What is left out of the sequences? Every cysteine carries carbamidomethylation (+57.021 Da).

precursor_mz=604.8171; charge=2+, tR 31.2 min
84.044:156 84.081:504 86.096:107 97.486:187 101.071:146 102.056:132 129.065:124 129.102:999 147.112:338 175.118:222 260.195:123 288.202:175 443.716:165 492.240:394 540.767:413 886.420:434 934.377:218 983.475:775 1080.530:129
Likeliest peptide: KPPPAEPTSER (0.99)
Observed mass: 1207.620 Da
Marked peaks:
84.044,immonium E-H2O
84.081,immonium K-NH3
102.056,immonium E
175.118,y(1)+
443.716,y(8)++
492.240,y(4)+
540.767,y(10)++
886.420,y(8)+
983.475,y(9)+
1080.530,y(10)+

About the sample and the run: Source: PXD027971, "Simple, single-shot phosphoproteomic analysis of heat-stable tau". The study covers Macaca mulatta and Rattus norvegicus. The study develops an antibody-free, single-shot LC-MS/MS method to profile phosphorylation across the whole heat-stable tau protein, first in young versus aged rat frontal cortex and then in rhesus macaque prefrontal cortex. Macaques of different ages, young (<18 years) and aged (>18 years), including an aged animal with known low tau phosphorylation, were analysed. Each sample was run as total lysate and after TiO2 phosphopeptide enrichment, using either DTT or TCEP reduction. The sample: material: dorsolateral prefrontal cortex; time: 19.5 years of age; age group: aged, low tau phosphorylation; extract: heat-stable fraction, total lysate (unenriched). Enzyme used for proteolysis: trypsin. MS instrument: Q Exactive.